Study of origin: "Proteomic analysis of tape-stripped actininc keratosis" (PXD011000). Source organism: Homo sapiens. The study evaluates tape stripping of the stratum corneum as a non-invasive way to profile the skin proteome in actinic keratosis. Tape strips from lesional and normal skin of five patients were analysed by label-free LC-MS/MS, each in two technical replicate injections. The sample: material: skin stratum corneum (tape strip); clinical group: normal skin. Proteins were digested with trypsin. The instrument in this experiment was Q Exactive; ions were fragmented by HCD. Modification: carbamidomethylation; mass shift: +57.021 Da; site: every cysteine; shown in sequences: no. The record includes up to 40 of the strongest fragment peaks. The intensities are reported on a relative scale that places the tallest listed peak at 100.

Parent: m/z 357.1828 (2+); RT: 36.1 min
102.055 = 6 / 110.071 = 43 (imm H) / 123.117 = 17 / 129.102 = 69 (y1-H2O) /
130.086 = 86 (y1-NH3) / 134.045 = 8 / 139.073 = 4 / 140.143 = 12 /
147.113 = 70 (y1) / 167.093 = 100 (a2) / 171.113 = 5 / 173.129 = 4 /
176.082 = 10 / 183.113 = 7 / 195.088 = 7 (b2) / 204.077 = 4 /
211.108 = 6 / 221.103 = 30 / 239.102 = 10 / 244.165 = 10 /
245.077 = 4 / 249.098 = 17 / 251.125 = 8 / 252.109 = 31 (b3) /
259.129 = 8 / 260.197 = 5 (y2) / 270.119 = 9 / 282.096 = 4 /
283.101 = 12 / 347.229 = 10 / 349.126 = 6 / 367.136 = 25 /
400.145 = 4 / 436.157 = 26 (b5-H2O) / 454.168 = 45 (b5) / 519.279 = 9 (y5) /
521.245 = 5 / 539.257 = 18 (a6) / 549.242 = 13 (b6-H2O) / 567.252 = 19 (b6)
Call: HGGSDIK, probability 0.85
Theoretical neutral mass: 712.3504 Da | Explained intensity: 69% | Bonds covered: 4 of 6 | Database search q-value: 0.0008 | Protein's organism: Homo sapiens | Neutral mass: 712.351 Da